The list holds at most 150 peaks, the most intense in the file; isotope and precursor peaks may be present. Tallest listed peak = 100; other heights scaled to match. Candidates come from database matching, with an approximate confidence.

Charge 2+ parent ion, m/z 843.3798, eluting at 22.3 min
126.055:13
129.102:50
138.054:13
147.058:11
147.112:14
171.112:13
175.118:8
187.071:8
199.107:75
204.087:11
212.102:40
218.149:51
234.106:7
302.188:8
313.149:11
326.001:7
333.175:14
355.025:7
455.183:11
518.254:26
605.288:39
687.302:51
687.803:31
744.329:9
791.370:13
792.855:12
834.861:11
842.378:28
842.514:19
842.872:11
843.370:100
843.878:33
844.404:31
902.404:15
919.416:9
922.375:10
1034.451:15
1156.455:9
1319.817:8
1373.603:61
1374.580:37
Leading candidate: TPNPNQDQWSGQN[Deamidated]AK, confident, 99%
PTMs: deamidation on N13; Monoisotopic mass: 1684.7441 Da; Intensity explained: 61%; Cleavages seen: 11 of 14; Protein match: Semenogelin-2 (SEMG2, Q02383); Residues the ladder does not order: P4-Q6, G11-Q12
Peak identities: 129.102 is y(1)-H2O; 147.112 is y(1); 171.112 is a(2); 187.071 is internal N[Deamidated]A; 199.107 is b(2); 212.102 is internal PN; 218.149 is y(2); 313.149 is b(3); 333.175 is y(3); 455.183 is internal PNQD; 518.254 is y(5); 605.288 is y(6); 687.302 is y(12)²⁺; 687.803 is y(12)²⁺ 13C; 744.329 is y(13)²⁺; 791.370 is y(7); 792.855 is y(14)²⁺; 834.861 is precursor-NH3²⁺; 902.404 is y(8)-NH3; 919.416 is y(8); 1034.451 is y(9); 1373.603 is y(12)

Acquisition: Taxonomy: Homo sapiens. The sample: material: ejaculated spermatozoa. Ion dissociation was performed by HCD.